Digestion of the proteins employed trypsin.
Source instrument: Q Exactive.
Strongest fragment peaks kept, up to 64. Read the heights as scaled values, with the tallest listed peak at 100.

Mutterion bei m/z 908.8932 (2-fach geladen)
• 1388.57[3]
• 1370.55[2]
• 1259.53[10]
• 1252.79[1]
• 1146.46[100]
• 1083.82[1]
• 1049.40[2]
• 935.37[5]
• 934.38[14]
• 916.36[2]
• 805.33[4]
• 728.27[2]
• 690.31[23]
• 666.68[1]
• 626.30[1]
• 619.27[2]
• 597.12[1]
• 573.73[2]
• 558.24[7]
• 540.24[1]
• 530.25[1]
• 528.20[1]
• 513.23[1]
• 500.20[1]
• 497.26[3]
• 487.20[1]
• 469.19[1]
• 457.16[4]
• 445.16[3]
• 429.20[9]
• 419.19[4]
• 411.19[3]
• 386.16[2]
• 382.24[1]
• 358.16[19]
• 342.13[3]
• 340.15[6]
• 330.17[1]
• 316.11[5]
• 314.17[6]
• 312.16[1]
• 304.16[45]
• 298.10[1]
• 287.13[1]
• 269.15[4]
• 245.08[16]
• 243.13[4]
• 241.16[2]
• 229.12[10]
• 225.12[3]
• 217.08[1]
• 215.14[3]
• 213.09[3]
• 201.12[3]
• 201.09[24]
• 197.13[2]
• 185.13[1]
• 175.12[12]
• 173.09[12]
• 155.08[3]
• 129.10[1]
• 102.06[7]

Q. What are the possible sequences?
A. AELDELPDEDAAEDER (0.99)

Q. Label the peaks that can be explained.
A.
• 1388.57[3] ?
• 1370.55[2] ?
• 1259.53[10] ?
• 1252.79[1] ?
• 1146.46[100] y10
• 1083.82[1] ?
• 1049.40[2] y9
• 935.37[5] ?
• 934.38[14] y8
• 916.36[2] y8-H2O
• 805.33[4] y7
• 728.27[2] ?
• 690.31[23] y6
• 666.68[1] ?
• 626.30[1] ?
• 619.27[2] y5
• 597.12[1] ?
• 573.73[2] y10^2+
• 558.24[7] b5
• 540.24[1] b5-H2O
• 530.25[1] a5
• 528.20[1] internal-PDEDA
• 513.23[1] ?
• 500.20[1] ?
• 497.26[3] ?
• 487.20[1] internal-ELDE
• 469.19[1] ?
• 457.16[4] internal-PDED
• 445.16[3] internal-AEDE
• 429.20[9] b4
• 419.19[4] y3
• 411.19[3] b4-H2O
• 386.16[2] ?
• 382.24[1] ?
• 358.16[19] internal-ELD
• 342.13[3] internal-PDE
• 340.15[6] internal-ELD-H2O
• 330.17[1] ?
• 316.11[5] internal-EDA
• 314.17[6] b3
• 312.16[1] ?
• 304.16[45] y2
• 298.10[1] internal-EDA-H2O
• 287.13[1] y2-NH3
• 269.15[4] ?
• 245.08[16] internal-DE
• 243.13[4] internal-EL
• 241.16[2] ?
• 229.12[10] internal-LD
• 225.12[3] internal-EL-H2O
• 217.08[1] internal-DE-CO
• 215.14[3] internal-EL-CO
• 213.09[3] internal-PD
• 201.12[3] internal-LD-CO
• 201.09[24] b2
• 197.13[2] ?
• 185.13[1] ?
• 175.12[12] y1
• 173.09[12] a2
• 155.08[3] ?
• 129.10[1] ?
• 102.06[7] imm. E

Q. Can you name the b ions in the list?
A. b2, b3, b4 and b5.